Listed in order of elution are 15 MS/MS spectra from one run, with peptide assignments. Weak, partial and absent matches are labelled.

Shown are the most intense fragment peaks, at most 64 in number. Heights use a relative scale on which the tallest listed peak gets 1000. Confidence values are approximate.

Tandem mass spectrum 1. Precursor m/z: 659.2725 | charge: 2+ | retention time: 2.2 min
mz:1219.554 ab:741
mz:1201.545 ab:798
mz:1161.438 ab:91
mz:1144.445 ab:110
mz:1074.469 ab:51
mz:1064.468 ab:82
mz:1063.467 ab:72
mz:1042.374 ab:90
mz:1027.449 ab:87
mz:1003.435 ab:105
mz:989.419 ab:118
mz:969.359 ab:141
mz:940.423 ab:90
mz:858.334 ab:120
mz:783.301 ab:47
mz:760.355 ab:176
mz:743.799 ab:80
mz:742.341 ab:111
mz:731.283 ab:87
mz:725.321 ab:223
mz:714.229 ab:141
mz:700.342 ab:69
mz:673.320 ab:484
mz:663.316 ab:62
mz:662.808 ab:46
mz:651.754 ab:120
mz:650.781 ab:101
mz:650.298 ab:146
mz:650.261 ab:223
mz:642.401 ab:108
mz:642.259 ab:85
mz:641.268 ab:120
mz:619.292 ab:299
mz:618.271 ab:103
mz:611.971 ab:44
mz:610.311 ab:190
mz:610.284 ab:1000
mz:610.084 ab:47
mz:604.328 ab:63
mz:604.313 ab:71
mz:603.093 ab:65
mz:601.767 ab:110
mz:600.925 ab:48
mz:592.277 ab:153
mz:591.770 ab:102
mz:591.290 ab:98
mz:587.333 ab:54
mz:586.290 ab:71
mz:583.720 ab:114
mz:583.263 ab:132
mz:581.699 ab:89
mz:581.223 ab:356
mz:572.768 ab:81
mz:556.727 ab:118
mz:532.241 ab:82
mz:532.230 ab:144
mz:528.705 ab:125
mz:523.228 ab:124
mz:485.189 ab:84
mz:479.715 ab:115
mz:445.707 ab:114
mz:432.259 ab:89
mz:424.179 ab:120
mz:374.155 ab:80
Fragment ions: parent-H3PO4^2+ = 610.284, y6-H3PO4 = 673.320, y10^2+ = 581.223, parent-H2O^2+ = 650.261, y7-H3PO4 = 760.355, b7 = 714.229, y8-H2O = 969.359, y9-H2O^2+ = 528.705, y7 = 858.334, y10 = 1161.438, b10 = 1042.374, y3 = 432.259, y8-H2O^2+ = 485.189, y10-H3PO4^2+ = 532.241, y10-H3PO4 13C = 1064.468, y10-H3PO4 = 1063.467, y5-H2O = 586.290, y5 = 604.313
Proposed peptide: GVSSESS(ph)GDREK
Assignment confidence: 85%
Alternatives: GVSSES(ph)SGDREK, probability 10%
The fragments leave the site open.
Precursor error: +4.5 ppm
Backbone bonds with an ion: 5 of 11
Order taken from the database: G1-V2, S3-E5, S6-S7, G8-D9, E11-K12

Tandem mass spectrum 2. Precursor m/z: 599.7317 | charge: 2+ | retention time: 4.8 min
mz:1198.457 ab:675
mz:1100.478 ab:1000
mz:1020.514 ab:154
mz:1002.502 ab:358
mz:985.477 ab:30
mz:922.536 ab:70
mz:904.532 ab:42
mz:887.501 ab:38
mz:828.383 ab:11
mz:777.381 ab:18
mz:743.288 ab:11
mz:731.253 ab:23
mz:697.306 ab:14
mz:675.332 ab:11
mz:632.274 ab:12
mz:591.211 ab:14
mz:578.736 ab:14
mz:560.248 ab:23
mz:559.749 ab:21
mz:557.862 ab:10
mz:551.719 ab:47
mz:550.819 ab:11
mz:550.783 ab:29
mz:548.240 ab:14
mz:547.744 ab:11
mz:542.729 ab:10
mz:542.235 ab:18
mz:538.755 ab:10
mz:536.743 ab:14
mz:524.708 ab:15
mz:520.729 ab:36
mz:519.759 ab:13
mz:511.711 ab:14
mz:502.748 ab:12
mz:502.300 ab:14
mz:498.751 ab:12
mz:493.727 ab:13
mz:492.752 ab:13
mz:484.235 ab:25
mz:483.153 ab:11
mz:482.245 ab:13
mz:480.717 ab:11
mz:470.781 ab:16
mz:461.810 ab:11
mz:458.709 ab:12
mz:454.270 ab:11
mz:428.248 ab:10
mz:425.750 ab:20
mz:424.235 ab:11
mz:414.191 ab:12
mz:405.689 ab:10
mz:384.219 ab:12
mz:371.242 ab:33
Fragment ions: no assignments
Proposed peptide: not identified

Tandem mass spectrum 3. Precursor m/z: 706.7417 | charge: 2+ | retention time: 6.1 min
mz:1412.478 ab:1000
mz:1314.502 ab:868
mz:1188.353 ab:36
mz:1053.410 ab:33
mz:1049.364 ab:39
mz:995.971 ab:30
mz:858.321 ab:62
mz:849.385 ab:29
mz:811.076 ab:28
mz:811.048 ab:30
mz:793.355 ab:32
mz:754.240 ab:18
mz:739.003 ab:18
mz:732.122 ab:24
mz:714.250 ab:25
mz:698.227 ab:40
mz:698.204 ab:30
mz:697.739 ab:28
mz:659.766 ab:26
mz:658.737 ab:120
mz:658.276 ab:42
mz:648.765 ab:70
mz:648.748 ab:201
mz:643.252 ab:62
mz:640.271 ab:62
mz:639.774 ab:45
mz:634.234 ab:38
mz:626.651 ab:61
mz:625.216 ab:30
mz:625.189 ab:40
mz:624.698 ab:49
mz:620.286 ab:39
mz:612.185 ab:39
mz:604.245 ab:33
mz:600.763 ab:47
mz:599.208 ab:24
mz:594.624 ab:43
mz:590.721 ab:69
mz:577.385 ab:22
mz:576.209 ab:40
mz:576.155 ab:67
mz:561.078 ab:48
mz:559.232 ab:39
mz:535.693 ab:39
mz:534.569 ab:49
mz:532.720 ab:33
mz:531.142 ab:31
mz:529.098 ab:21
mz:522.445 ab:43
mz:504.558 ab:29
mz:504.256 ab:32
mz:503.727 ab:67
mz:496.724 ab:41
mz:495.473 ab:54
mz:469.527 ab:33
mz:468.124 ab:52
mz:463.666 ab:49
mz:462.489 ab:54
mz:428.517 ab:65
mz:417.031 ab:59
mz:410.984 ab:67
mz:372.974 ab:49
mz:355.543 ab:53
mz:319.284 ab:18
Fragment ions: parent = 1412.478, y8 = 858.321, b3 = 468.124, parent-NH3^2+ = 698.227, b5 = 612.185, y11^2+ = 625.216, parent-H2O^2+ = 697.739
Proposed peptide: YS(ph)HSGSSS(ph)PDTK
Assignment confidence: 30%
Alternatives: YS(ph)HSGSSSPDT(ph)K, probability 25%; YS(ph)HSGSS(ph)SPDTK, probability 15%; YS(ph)HSGS(ph)SSPDTK, probability 5%
The fragments leave the site open.

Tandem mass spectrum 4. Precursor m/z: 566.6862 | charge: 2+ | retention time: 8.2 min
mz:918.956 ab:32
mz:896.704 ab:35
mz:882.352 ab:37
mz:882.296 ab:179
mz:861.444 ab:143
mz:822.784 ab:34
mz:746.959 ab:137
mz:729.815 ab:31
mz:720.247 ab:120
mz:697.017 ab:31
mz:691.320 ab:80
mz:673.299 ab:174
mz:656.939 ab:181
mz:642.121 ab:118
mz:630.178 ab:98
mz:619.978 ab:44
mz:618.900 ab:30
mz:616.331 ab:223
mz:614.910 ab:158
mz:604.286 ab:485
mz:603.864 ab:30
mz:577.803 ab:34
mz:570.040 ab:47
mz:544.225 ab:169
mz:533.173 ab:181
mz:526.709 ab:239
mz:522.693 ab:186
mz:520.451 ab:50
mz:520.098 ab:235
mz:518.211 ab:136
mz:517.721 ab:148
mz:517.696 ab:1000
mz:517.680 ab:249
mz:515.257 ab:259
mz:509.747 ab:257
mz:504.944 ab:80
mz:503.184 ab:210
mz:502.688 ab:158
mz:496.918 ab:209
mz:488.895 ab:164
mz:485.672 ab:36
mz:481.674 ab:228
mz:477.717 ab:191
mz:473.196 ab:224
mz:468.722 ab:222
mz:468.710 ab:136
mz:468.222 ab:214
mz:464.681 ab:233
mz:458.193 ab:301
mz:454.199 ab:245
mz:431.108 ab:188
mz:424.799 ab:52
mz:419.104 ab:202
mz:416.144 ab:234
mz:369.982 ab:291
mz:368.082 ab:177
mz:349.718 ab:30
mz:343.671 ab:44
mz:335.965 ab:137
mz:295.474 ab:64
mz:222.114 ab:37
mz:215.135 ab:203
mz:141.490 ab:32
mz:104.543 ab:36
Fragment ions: no assignments
Proposed peptide: unassigned

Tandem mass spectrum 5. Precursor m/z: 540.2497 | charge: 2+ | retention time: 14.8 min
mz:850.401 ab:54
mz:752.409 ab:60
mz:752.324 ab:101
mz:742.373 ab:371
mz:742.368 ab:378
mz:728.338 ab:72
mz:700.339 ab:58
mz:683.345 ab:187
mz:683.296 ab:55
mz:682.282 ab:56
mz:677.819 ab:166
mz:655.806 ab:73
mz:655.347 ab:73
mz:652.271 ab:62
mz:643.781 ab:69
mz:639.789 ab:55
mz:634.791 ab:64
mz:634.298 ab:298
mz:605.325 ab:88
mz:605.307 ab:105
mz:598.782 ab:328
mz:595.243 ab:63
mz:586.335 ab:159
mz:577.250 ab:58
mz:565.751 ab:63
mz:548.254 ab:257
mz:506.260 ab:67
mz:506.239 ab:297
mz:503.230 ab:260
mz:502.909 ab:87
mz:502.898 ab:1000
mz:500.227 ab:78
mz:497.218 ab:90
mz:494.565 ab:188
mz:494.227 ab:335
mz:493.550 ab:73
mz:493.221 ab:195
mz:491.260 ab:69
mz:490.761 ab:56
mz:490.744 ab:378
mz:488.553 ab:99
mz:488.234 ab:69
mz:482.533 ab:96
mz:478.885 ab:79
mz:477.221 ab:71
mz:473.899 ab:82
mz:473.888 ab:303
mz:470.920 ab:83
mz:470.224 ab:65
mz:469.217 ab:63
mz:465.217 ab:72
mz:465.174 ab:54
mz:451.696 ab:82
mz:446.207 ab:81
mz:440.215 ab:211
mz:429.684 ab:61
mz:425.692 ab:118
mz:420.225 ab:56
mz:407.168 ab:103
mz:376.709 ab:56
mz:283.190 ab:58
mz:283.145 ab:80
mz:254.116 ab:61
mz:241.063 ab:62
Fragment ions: no assignments
Proposed peptide: not identified

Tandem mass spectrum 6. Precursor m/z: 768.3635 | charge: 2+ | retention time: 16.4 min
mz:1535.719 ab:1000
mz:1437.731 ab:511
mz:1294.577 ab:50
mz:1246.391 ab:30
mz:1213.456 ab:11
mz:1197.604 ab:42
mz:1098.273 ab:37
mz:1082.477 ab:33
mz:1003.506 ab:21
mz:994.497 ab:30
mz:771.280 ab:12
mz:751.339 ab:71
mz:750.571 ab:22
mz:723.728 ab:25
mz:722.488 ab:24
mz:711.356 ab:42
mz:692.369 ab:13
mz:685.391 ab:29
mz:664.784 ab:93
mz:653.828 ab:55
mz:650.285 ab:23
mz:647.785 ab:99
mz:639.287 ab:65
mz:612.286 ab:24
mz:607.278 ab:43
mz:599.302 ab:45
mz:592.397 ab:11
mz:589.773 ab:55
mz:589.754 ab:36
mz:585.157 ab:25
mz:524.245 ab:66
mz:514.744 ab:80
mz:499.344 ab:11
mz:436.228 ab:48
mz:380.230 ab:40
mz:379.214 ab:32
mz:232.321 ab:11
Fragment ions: y12^2+ = 647.785, y4 = 524.245, b12-H3PO4^2+ = 589.773, y12 = 1294.577, b4 = 436.228, b6-NH3 = 607.278, y10-H2O = 1082.477, b3 = 379.214, y7-H3PO4 = 685.391
Proposed peptide: LQHGSTETASPS(ph)IK
Assignment confidence: 65%
Alternatives: LQHGSTETAS(ph)PSIK, probability 20%; LQHGSTET(ph)ASPSIK, probability 5%
The fragments leave the site open.

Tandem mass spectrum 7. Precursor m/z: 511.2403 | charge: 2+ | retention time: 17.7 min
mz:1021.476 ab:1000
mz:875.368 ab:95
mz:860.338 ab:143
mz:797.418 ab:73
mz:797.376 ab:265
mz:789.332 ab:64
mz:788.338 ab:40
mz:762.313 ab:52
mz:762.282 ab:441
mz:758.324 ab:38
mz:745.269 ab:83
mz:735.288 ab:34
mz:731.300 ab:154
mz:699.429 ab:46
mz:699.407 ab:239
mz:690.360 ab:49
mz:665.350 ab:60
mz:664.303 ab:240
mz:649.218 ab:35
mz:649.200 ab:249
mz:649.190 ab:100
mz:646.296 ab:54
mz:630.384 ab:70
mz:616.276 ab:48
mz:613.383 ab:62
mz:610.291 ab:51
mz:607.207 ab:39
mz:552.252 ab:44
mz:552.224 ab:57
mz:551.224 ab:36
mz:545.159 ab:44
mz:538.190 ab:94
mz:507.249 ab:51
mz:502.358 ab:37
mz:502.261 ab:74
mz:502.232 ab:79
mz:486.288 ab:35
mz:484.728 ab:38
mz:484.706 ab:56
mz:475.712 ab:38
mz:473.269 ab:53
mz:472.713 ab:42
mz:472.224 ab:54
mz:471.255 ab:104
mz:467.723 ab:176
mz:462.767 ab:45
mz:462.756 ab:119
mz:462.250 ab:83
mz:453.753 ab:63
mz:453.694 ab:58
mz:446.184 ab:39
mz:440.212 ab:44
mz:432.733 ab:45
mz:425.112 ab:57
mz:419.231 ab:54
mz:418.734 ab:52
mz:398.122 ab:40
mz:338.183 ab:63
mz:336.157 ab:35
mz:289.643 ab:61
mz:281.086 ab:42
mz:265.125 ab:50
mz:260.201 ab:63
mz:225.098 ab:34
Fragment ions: parent = 1021.476, b6 = 762.282, y6 = 797.376, b5 = 649.200, b6-H3PO4 = 664.303, y6-H3PO4 = 699.407, y7^2+ = 467.723, b7 = 875.368, int(S(ph)QEL) = 538.190, parent-H3PO4^2+ = 462.250, b6-NH3 = 745.269, parent-H2O^2+ = 502.232, y5 = 630.384, y2 = 260.201, y7-H3PO4^2+ = 418.734, b5-H3PO4 = 551.224, b2 = 225.098
Proposed peptide: SHS(ph)QELLK
Assignment confidence: 95%
Alternatives: none close
Precursor error: +1.9 ppm
Backbone bonds with an ion: 6 of 7
Order taken from the database: Q4-E5

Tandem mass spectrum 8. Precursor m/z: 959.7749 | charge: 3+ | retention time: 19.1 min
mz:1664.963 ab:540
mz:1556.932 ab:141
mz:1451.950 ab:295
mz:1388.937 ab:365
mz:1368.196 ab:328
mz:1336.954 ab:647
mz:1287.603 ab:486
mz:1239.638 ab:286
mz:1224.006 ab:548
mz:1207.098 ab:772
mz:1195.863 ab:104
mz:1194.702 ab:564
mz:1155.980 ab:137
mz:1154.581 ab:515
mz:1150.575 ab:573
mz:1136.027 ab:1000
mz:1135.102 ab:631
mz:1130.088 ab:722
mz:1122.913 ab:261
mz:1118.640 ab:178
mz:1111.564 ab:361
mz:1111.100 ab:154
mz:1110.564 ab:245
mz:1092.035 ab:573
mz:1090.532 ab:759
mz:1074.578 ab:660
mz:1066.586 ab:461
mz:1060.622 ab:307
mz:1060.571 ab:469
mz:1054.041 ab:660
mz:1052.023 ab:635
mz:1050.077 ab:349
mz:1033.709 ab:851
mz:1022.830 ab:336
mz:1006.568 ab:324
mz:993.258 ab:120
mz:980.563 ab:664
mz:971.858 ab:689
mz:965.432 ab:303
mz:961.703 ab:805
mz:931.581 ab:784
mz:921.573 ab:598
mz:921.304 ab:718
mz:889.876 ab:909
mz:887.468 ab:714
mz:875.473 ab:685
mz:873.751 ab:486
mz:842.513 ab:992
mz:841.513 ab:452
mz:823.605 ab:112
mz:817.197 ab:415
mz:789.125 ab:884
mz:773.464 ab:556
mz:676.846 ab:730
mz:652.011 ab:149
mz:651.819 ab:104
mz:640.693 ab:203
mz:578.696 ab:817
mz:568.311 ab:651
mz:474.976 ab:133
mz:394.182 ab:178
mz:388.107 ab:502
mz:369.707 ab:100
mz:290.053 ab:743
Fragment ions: no assignments
Proposed peptide: not identified

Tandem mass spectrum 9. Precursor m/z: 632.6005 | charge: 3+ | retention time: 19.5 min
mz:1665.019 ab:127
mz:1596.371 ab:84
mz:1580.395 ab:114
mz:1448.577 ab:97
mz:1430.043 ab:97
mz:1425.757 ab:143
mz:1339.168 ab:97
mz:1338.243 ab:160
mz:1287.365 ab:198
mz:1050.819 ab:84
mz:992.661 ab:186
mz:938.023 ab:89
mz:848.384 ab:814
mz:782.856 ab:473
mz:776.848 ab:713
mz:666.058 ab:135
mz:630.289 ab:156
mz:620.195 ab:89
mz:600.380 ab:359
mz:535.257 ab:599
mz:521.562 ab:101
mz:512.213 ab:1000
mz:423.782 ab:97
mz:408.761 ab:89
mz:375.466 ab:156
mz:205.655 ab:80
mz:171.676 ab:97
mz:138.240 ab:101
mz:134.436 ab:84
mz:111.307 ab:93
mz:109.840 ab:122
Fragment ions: no assignments
Proposed peptide: not identified

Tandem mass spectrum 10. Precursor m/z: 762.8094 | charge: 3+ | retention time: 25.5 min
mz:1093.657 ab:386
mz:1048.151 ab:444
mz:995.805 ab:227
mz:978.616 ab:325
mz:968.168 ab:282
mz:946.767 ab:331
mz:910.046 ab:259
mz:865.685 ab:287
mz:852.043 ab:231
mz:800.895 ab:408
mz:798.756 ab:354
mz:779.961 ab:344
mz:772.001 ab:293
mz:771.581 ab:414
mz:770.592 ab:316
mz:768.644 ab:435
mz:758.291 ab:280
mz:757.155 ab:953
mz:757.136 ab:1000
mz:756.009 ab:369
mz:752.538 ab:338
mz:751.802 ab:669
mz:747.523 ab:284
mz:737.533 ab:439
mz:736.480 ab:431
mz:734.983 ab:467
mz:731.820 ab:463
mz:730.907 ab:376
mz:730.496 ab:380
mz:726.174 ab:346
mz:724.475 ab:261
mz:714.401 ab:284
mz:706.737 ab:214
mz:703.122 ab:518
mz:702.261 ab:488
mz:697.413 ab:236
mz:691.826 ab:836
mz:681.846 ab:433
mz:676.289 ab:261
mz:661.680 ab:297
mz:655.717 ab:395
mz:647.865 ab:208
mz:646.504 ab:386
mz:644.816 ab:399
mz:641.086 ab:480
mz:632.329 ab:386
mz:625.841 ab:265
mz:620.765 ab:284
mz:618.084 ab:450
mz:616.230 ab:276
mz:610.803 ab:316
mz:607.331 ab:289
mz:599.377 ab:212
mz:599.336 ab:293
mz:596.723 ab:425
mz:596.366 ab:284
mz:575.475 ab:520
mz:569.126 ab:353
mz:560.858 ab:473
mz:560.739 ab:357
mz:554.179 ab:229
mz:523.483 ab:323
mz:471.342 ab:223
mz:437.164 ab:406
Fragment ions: no assignments
Proposed peptide: unidentified

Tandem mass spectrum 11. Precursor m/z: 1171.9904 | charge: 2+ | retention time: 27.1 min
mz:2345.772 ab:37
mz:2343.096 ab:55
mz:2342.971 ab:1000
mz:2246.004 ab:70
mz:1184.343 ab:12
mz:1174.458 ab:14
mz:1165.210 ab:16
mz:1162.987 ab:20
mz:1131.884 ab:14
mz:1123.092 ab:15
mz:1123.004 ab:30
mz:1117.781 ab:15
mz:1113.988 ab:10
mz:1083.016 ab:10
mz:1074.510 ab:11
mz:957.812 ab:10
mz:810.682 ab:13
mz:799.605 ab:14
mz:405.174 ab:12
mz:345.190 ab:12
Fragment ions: no assignments
Proposed peptide: unidentified

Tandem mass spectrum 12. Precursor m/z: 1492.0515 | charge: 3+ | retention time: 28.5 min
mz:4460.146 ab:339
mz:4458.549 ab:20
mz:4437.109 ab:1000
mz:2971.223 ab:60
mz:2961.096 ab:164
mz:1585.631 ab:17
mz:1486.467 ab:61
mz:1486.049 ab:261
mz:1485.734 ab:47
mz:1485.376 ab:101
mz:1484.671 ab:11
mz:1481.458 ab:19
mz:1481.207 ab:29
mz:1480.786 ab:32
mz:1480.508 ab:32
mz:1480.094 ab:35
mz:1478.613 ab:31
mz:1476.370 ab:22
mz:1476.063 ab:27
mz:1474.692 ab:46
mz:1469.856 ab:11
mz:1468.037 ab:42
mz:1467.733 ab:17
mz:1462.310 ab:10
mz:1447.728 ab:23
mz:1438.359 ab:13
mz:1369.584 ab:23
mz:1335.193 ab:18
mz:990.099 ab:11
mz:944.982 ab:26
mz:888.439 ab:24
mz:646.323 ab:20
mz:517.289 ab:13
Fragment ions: no assignments
Proposed peptide: no reliable match

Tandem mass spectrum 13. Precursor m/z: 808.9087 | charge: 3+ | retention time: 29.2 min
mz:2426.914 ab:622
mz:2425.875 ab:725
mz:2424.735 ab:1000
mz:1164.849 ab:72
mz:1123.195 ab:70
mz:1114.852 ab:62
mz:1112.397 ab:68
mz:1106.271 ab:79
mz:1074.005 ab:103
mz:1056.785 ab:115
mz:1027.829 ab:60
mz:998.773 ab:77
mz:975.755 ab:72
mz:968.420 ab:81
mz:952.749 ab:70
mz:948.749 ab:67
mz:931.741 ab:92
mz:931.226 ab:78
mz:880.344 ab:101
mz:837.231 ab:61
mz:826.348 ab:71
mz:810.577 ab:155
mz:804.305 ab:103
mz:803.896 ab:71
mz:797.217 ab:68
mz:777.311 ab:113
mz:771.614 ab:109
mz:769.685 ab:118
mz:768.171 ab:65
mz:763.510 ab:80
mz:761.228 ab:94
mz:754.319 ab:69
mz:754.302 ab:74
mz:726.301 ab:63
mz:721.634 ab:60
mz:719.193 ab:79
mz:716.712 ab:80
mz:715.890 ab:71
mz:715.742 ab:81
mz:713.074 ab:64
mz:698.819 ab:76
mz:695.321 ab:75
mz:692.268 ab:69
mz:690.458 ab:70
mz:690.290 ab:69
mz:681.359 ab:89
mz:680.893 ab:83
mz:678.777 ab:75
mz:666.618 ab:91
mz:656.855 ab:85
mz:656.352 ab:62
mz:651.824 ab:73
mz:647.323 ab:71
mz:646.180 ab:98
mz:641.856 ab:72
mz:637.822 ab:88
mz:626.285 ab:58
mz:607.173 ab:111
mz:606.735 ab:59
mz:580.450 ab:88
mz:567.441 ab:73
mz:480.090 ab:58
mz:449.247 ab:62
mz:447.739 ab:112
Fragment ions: no assignments
Proposed peptide: not identified

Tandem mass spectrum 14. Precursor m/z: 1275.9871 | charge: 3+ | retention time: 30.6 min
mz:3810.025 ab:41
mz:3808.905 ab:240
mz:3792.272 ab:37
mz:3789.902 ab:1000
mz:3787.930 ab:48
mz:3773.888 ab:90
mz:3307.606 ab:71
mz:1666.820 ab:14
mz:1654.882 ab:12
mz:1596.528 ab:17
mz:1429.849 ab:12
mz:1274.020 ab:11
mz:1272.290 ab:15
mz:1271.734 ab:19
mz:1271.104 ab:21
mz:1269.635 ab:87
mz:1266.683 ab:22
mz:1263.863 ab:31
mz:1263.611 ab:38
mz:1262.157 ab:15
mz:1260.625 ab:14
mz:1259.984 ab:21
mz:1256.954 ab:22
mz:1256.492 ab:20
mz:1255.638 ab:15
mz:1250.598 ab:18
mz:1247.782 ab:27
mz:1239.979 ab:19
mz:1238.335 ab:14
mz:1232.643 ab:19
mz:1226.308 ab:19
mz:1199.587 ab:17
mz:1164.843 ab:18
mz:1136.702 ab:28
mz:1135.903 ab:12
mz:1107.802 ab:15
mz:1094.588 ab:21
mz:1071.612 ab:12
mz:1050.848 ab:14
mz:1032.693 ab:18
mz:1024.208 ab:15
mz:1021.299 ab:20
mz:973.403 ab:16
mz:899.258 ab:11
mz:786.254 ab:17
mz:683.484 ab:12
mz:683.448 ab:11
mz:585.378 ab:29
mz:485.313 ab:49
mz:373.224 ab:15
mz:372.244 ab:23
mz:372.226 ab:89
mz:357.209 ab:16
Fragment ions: no assignments
Proposed peptide: unassigned

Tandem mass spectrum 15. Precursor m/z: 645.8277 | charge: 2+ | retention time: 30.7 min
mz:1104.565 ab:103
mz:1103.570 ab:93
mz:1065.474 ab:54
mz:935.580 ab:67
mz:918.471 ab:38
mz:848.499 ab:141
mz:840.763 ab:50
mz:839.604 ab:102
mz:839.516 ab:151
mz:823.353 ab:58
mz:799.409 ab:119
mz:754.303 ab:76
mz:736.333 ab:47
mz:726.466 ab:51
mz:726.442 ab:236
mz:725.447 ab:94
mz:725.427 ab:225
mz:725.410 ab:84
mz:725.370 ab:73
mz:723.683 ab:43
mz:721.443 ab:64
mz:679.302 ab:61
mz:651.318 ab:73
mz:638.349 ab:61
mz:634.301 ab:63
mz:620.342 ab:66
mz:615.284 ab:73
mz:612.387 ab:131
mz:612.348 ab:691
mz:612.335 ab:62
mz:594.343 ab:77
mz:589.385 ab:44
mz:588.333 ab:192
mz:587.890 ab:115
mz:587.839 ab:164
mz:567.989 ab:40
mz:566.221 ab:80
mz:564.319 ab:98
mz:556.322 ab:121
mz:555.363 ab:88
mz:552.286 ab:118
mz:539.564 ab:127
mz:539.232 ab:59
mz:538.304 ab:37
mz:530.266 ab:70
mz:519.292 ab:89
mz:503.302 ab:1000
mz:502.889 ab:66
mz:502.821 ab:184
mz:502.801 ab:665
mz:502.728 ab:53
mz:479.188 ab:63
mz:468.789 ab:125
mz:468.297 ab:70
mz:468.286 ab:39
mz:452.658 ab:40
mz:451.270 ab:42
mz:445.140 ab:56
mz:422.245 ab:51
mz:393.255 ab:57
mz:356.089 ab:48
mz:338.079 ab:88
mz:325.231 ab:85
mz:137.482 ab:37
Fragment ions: y6 = 612.348, y10-H3PO4^2+ = 502.801, y7 = 725.427, b3-H2O = 338.079, b5 = 566.221, y6-H2O = 594.343, b8-H3PO4 = 725.370, y4 = 468.297, y9 = 935.580, int(TS(ph)PI) = 479.188, b7-H3PO4 = 638.349, b6 = 679.302, b8 = 823.353, b3 = 356.089, b7 = 736.333, y4-NH3 = 451.270, y9^2+ = 468.286, y5-NH3 = 538.304
Proposed peptide: STS(ph)PIIGSPPVR
Assignment confidence: 80%
Alternatives: S(ph)TSPIIGSPPVR, probability 10%; ST(ph)SPIIGSPPVR, probability 5%
The fragments leave the site open.

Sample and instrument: This one is from Homo sapiens. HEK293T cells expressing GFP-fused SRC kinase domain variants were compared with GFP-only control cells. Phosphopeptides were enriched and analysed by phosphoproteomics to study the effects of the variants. The sample: strain: HEK293T; material: cell lysate; extract: TiO2 phosphopeptide enrichment; genotype: GFP only (control). The digest was prepared with trypsin.